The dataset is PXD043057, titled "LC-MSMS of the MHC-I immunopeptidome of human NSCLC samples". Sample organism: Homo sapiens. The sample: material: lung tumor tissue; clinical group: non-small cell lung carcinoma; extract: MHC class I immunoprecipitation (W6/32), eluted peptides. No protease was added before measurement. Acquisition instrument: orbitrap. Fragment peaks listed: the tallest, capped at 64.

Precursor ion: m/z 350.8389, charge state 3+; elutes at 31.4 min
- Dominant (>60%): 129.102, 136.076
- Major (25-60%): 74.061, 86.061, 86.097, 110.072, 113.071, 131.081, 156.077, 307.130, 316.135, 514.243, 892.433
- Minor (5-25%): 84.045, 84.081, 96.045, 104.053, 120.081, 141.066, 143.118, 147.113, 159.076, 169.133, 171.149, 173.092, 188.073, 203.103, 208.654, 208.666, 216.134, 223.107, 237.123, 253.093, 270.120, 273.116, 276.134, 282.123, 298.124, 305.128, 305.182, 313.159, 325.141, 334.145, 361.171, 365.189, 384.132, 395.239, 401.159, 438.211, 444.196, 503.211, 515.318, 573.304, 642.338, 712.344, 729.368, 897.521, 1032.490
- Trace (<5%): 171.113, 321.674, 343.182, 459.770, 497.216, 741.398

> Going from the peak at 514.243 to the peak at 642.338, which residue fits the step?
That is a gap of 128.095, so it matches lysine (K) (residue mass 128.095).

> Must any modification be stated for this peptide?
No, none.

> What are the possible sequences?
GTYSKIMNH (secure, 99%)

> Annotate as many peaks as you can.
156.077: y1+
270.120: y2+
401.159: y3+
514.243: y4+
642.338: y5+
321.674: y5++
729.368: y6+
365.189: y6++
892.433: y7+
159.076: b2+
253.093: y2-NH3+
384.132: y3-NH3+
497.216: y4-NH3+
313.159: y5-NH3++
712.344: y6-NH3+
438.211: y7-NH3++
141.066: b2-H2O+
131.081: a2+
216.134: internal-SK
74.061: immonium T
84.081: immonium K-NH3
86.097: immonium L/I
104.053: immonium M
110.072: immonium H
136.076: immonium Y

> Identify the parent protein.
Rho-associated protein kinase 1 (ROCK1, Q13464), residues 285 to 293.

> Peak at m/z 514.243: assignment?
mz=514.243; ion=y4+; description=the last 4 residues (IMNH), charge 1+